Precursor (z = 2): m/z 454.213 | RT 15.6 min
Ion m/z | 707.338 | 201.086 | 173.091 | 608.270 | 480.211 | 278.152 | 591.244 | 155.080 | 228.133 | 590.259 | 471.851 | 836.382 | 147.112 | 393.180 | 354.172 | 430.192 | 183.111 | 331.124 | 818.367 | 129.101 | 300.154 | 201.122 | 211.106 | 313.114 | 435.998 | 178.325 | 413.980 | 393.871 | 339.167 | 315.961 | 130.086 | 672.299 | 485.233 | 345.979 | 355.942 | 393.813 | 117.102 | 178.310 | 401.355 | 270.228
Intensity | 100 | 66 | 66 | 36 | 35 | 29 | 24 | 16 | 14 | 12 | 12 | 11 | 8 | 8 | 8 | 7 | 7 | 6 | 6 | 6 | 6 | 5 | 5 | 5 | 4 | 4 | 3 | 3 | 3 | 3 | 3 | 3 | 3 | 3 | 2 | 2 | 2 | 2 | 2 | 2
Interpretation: AEVQSDMK
Match confidence: very high
Also possible: -
Molecular formula: C36H62N10O15S; Calculated mass: 906.4117 Da; Share of listed intensity explained: 84%; Bonds covered: 7 of 7; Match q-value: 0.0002; Precursor neutral mass: 906.411 Da; Cleavage: one end was not made by the enzyme; Order not fixed by the main ion series: none
Explained peaks: 707.34 y6; 201.09 b2; 173.09 a2; 608.27 y5; 480.21 y4; 278.15 y2; 591.24 y5-NH3; 228.13 internal VQ; 590.26 y5-H2O; 836.38 y7; 147.11 y1; 393.18 y3; 354.17 y6(2+); 430.19 internal VQSD; 331.12 internal QSD; 818.37 y7-H2O; 129.10 y1-H2O; 300.15 b3; 313.11 internal QSD-H2O; 130.09 y1-NH3

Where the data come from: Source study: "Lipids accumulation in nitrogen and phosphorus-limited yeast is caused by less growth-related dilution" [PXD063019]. Organisms in this study: Yarrowia lipolytica and Rhodotorula toruloides. The sample: strain: IFO0880; material: cells; method: label-free data-dependent acquisition, Orbitrap Fusion Lumos. Digestion protease: trypsin. The fragments were produced by HCD.